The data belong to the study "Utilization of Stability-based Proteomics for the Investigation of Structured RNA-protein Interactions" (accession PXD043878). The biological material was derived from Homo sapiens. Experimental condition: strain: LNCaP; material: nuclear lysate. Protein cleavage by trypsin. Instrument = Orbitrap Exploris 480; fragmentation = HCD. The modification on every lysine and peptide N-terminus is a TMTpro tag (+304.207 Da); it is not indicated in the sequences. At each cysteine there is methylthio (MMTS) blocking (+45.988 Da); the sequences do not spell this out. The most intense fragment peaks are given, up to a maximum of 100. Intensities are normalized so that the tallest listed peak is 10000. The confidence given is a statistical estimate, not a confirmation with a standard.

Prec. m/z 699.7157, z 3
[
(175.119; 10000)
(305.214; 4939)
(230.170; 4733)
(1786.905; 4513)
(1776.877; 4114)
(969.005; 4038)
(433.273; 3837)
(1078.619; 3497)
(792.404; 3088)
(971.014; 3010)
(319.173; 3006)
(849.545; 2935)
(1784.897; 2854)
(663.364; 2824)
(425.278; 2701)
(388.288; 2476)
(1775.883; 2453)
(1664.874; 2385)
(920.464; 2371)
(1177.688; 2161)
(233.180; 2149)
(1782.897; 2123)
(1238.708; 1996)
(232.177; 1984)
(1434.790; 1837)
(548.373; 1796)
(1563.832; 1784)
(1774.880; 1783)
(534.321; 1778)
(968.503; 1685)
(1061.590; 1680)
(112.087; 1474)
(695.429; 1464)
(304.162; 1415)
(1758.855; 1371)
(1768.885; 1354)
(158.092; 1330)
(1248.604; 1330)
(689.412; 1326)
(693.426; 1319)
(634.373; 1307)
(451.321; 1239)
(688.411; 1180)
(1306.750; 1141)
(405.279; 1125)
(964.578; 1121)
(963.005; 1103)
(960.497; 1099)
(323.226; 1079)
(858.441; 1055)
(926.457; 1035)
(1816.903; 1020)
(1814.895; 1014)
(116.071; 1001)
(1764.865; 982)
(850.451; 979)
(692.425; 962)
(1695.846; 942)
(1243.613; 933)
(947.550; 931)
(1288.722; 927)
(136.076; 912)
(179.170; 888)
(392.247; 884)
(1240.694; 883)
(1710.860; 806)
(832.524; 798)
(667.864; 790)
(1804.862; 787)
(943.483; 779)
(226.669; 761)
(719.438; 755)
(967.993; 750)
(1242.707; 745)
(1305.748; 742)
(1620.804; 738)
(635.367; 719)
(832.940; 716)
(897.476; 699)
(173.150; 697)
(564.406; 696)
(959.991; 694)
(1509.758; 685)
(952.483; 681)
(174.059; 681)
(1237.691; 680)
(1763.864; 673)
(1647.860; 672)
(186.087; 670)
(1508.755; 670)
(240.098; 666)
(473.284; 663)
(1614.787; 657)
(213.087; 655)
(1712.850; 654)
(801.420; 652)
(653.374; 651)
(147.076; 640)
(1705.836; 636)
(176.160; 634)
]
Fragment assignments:
175.119  y1 +R
304.162  y2 +E
849.545  y4 +LK
425.278  y4++
964.578  y5 +D
1078.619  y6 +N
1177.688  y7 +V
1305.748  y8 +Q
653.374  y8++
1434.790  y9 +E
1563.832  y10 +E
1664.874  y11 +T
832.940  y11++
433.273  b1 +Q
534.321  b2 +T
663.364  b3 +E
792.404  b4 +E
920.464  b5 +Q
1248.604  b8 +VND
158.092  y1-NH3
719.438  y3-NH3
832.524  y4-NH3
947.550  y5-NH3
1061.590  y6-NH3
1288.722  y8-NH3
1647.860  y11-NH3
405.279  a1
635.367  a3
112.087  R-NH3 immonium
305.214  tag ion
1306.750  y8 iso1
Proposed sequence: QTEEQVNDLKER (confidence 0.99)
Mods: only the fixed ones; Chemical formula: C76[13C]14H151N21[15N]4O31; Theoretical neutral mass: 2096.1359 Da; Mass error: -5.1 ppm; Share of listed intensity explained: 41%; Bond coverage: 10 of 11; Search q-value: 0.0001; From protein: Nucleoprotein TPR (TPR, P12270); Location: 943-954